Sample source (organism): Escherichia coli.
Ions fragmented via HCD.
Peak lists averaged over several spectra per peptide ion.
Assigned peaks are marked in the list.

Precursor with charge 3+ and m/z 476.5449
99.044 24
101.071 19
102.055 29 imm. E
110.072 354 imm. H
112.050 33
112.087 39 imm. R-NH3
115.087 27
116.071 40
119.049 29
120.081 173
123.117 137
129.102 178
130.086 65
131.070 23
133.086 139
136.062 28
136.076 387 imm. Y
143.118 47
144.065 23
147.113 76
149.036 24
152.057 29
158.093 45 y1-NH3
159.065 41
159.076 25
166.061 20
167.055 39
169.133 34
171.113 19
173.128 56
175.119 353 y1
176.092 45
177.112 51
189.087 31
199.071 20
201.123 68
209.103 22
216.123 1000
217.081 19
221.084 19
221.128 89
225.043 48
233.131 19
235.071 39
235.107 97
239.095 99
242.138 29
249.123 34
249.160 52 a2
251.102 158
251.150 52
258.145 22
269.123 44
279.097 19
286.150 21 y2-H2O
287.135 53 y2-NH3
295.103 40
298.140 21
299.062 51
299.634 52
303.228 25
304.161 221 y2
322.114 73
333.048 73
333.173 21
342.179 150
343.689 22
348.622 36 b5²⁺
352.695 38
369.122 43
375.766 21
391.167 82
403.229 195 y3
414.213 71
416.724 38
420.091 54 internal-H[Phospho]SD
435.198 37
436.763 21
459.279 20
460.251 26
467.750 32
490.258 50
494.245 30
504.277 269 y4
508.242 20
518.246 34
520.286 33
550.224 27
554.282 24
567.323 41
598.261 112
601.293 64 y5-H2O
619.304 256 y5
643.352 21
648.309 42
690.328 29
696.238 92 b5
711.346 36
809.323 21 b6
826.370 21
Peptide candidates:
* YLH[Phospho]SDIDTVER 99%
PTMs: phosphorylation on H3
Calculated monoisotopic mass: 1426.6130 Da
Matched intensity: 34%
Backbone bonds with an ion: 6 of 10
From protein: UvrABC system protein B (uvrB, P0A8F8)
Protein's organism: Escherichia coli
Stretches of unproven order: Y1-D5